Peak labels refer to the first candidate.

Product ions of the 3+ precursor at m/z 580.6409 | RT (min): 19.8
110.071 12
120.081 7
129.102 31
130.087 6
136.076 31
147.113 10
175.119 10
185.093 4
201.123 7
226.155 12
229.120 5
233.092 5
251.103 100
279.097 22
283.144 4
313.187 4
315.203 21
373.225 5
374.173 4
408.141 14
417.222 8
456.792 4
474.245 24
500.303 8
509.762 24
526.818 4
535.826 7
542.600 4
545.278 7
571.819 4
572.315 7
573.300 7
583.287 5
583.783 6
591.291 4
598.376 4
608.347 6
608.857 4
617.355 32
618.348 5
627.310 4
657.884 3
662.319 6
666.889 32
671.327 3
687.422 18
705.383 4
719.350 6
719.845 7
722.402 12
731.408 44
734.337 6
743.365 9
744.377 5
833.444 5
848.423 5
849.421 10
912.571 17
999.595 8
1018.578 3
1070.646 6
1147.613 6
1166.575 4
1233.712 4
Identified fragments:
* 120.08 = imm. F
* 129.10 = y1-H2O
* 130.09 = y1-NH3
* 136.08 = imm. Y
* 147.11 = y1
* 185.09 = internal-SP
* 201.12 = y2-NH3
* 226.16 = internal-PK
* 229.12 = internal-EV
* 251.10 = a2
* 279.10 = b2
* 313.19 = internal-SPK
* 315.20 = y3
* 373.23 = internal-KPF
* 408.14 = b3
* 456.79 = y8^2
* 500.30 = y9^2
* 526.82 = y10-H2O^2
* 535.83 = y10^2
* 598.38 = internal-PKPFK
* 608.35 = y11-H2O^2
* 617.36 = y11^2
* 657.88 = y12-H2O^2
* 666.89 = y12^2
* 687.42 = y6
* 722.40 = y13-H2O^2
* 731.41 = y13^2
* 912.57 = y8
* 999.60 = y9
* 1070.65 = y10
* 1233.71 = y11
Hits:
- DYEVYASPKPFKPAK | 0.99
Modified residues: none | Molecular formula: C83H122N18O23 | Calculated monoisotopic mass: 1738.8930 Da | Precursor mass error: +4.5 ppm | Intensity explained: 68% | Bonds covered: 9 of 14 | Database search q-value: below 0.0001 | Neutral mass: 1738.901 Da | Stretches of unproven order: D1-Y2, P8-K9, P10-K12, P13-A14

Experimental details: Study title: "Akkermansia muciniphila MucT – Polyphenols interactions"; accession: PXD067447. Species sampled: Akkermansia muciniphila ATCC BAA-835. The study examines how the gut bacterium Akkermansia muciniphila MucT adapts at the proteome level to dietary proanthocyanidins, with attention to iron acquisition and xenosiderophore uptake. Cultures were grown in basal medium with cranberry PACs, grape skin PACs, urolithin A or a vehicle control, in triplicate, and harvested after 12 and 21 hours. Conditions of this sample: strain: MucT (ATCC BAA-835); material: cells; medium: basal medium; treatment: vehicle control; time: 12 h. Digested with trypsin. Recorded with HCD fragmentation (instrument: Orbitrap Exploris 480).